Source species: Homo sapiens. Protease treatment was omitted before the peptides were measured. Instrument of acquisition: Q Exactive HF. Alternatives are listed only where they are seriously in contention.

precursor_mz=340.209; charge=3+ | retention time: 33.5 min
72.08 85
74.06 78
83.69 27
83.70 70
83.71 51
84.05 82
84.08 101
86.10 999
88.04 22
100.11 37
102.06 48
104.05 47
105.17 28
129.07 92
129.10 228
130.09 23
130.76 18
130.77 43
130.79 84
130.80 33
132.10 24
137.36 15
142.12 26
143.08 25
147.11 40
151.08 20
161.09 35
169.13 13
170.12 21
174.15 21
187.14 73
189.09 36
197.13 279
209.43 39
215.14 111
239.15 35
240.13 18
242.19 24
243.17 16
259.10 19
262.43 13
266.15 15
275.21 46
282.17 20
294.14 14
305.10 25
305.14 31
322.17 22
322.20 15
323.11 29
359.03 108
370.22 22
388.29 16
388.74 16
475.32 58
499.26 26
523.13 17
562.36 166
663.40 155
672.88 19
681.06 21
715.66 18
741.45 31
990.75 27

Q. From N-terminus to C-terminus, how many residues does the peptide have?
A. 9 amino acid residues.

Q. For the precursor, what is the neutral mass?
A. Neutral mass = 3 × (m/z − 1.00728) = 1017.605 Da.

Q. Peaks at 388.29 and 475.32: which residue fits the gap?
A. The step is 87.03; serine (S) has residue mass 87.03 and matches it.

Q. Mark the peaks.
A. 147.11 -> y1 | 74.06 -> y1(2+) | 275.21 -> y2 | 388.29 -> y3 | 475.32 -> y4 | 562.36 -> y5 | 663.40 -> y6 | 129.10 -> y1-H2O | 130.09 -> y1-NH3 | 102.06 -> a1 | 215.14 -> a2 | 161.09 -> internal TS-CO | 189.09 -> internal TS | 242.19 -> internal IK | 84.05 -> immonium E-H2O | 84.08 -> immonium K-NH3 | 86.10 -> immonium L/I

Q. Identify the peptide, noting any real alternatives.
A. EIITSSIKK (confidence 99%)

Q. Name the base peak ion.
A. At m/z 86.10: immonium L/I, corresponding to the immonium ion of leucine or isoleucine.

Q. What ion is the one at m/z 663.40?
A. Ion y6 is the peak at m/z 663.40: the last 6 residues (TSSIKK), charge 1+.

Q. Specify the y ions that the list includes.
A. y1, y2, y3, y4, y5 and y6.

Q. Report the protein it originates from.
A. Protein BRICK1 (BRK1, Q8WUW1), residues 23 to 31.